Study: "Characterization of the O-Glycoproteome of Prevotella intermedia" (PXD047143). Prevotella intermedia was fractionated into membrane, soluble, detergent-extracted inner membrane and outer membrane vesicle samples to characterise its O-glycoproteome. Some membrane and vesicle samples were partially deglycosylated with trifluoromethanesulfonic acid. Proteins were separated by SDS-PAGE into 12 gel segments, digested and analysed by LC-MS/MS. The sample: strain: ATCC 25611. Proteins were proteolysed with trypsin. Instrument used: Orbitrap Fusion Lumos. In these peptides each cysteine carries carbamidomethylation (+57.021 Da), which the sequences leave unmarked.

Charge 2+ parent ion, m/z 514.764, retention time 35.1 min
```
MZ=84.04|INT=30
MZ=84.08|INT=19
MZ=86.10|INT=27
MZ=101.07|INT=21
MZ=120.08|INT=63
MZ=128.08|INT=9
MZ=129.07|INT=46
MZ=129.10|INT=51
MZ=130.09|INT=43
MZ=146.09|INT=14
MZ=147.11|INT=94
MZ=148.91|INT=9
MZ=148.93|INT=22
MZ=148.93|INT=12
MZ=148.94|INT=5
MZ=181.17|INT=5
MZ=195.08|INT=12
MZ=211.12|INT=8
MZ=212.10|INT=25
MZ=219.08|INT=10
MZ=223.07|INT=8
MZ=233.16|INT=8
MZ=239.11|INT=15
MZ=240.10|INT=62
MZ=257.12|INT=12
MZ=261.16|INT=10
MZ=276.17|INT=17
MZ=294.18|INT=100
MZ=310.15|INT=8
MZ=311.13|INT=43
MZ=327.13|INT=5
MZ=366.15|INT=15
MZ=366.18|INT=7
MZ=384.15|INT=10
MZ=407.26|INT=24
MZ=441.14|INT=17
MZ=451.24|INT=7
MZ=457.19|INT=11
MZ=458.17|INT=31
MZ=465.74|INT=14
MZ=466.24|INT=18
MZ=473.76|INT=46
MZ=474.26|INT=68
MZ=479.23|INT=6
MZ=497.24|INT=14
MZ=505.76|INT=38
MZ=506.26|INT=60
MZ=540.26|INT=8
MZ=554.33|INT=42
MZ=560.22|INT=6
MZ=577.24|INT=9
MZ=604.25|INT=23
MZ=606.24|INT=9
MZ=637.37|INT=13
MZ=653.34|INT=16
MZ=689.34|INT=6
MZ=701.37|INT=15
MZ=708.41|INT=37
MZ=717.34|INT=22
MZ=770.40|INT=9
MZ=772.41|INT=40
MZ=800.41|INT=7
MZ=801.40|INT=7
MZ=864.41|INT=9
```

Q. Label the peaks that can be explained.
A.
147.11  y1 +K
294.18  y2 +F
407.26  y3 +L
554.33  y4 +F
701.37  y5 +M[+15.9949]
772.41  y6 +A
257.12  b2 +QQ
129.10  y1-H2O
130.09  y1-NH3
276.17  y2-H2O
637.37  y5-CH4SO
708.41  y6-CH4SO
239.11  b2-H2O
240.10  b2-NH3
310.15  b3-H2O
311.13  b3-NH3
457.19  b4-H2O
458.17  b4-NH3
604.25  b5-H2O
717.34  b6-H2O
864.41  b7-H2O
101.07  a1
505.76  precursor-H2O^2
219.08  internal AM[+15.9949]
233.16  internal FL-CO
261.16  internal FL
366.15  internal AM[+15.9949]F
479.23  internal AM[+15.9949]FL
84.04  Q-NH3 immonium
84.08  K-NH3 immonium
86.10  L/I immonium
120.08  F immonium

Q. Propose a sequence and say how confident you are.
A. QQAM[+15.9949]FLFK
Assignment confidence: 99%

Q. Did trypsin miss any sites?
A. No missed cleavages.